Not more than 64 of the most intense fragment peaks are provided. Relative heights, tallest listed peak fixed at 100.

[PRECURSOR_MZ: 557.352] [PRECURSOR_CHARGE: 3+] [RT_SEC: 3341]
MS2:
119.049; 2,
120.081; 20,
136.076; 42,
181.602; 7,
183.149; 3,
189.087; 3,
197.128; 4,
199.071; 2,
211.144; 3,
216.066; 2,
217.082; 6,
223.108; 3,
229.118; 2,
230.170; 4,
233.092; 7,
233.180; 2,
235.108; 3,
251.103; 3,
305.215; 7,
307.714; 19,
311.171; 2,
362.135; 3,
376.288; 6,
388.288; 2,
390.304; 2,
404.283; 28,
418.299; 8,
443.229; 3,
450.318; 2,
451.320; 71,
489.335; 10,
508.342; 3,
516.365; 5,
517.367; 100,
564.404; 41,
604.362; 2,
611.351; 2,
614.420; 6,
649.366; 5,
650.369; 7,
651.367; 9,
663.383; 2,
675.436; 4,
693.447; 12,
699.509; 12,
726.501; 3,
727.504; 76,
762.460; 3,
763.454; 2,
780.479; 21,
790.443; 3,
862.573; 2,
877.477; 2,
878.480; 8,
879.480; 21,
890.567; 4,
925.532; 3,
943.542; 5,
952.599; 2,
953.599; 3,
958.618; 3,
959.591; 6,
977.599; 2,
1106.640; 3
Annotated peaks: 451.320 y1; 564.404 y2; 693.447 y3; 780.479 y4; 943.542 y5; 404.283 b1; 517.367 b2; 614.420 b3; 727.504 b4; 890.567 b5; 977.599 b6; 1106.640 b7; 675.436 y3-H2O; 763.454 y4-NH3; 925.532 y5-H2O; 959.591 b6-H2O; 376.288 a1; 699.509 a4; 862.573 a5; 183.149 internal LP-CO; 189.087 internal SE-CO; 199.071 internal SE-H2O; 211.144 internal LP; 217.082 internal SE; 223.108 internal YS-CO; 233.092 internal YS-H2O; 251.103 internal YS; 136.076 Imm-Y; 305.215 intact tag
Proposed sequence: [TMTpro]-VLPIYSELK[TMTpro]
Assignment confidence: firm
Formula: C67[13C]14H134N12[15N]4O20; Monoisotopic mass: 1669.0311 Da; Intensity explained: 73%; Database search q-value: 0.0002

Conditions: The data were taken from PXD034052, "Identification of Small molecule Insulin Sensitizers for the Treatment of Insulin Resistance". The sample was obtained from Mus musculus. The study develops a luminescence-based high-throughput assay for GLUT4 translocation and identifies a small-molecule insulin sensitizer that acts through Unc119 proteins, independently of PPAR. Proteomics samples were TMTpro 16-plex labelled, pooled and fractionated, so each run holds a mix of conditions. Peptides were generated by digestion with trypsin. Mass spectrometer: Orbitrap Eclipse. Fragmentation method: HCD.